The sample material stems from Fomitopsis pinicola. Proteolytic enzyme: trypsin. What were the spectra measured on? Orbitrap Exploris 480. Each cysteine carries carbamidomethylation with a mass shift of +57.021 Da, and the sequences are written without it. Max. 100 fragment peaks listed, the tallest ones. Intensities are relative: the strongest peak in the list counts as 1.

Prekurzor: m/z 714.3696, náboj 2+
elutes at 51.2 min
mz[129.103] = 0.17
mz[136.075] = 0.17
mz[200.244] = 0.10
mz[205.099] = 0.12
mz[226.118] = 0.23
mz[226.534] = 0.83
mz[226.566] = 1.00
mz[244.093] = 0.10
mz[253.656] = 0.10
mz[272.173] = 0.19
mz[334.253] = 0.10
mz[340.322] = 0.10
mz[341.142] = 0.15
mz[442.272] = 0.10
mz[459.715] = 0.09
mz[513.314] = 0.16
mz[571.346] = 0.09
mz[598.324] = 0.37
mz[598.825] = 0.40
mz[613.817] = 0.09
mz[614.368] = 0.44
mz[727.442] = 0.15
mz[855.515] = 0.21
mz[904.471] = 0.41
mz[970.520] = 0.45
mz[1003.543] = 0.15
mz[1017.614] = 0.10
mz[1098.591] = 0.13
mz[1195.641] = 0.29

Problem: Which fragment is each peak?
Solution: y_2 +PR 272.17, y_4 +AV 442.27, y_5 +A 513.31, y_6 +T 614.37, y_7 +I 727.44, y_8 +Q 855.52, y_9 +D 970.52, y_10 +Q 1098.59, y_11 +P 1195.64, y_11++ 598.32, a_2 205.10, y_11++ 13C 598.83

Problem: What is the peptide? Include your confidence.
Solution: MTPQDQITAAVPR - almost certain, 99%

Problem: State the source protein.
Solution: Protein phosphatase PP2A regulatory subunit B (DAEQUDRAFT_763469, A0A165SH70, Daedalea quercina), residues 154 to 166; the same sequence is also encoded elsewhere (other genes: 1).

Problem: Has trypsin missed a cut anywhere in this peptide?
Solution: Missed cleavages: none.

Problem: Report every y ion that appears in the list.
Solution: y2, y4, y5, y6, y7, y8, y9, y10 and y11.

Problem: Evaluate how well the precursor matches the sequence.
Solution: The theoretical m/z is 714.3692, which gives an error of +0.6 ppm.